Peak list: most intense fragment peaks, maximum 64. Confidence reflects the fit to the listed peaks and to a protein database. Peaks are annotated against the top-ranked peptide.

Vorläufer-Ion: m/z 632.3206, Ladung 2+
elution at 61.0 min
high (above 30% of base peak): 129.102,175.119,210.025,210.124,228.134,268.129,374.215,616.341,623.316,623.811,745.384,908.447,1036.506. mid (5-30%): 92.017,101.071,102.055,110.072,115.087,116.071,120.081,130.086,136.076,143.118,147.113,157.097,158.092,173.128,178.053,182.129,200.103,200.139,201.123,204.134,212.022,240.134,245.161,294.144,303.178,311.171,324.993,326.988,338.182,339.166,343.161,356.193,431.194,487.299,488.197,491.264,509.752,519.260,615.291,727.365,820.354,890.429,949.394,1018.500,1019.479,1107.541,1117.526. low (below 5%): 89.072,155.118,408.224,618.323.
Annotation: 175.119 = y1+ +R | 303.178 = y2+ +Q | 374.215 = y3+ +A | 487.299 = y4+ +I | 616.341 = y5+ +E | 745.384 = y6+ +E | 908.447 = y7+ +Y | 1036.506 = y8+ +Q | 1107.541 = y9+ +A | 890.429 = b7+ | 158.092 = y1-NH3+ | 1018.500 = y8-H2O+ | 1019.479 = y8-NH3+ | 509.752 = y8-H2O++ | 623.316 = precursor-H2O++ | 623.811 = precursor-NH3++ | 200.103 = internal AQ | 101.071 = immonium Q | 102.055 = immonium E | 136.076 = immonium Y
ID: RAQYEEIAQR, 90%
Molecular formula: C53H86N18O18; Intensity explained: 45%; Bonds covered: 9 of 9; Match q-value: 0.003; Neutral mass: 1262.627 Da; Peptide ends: one end was not made by the enzyme

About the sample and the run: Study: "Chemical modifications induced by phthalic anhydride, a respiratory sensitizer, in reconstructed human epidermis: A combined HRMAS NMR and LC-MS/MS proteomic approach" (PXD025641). The sample was obtained from Homo sapiens. The sample: material: reconstructed human epidermis. Proteolytic enzyme: trypsin. These spectra were measured on Q Exactive HF.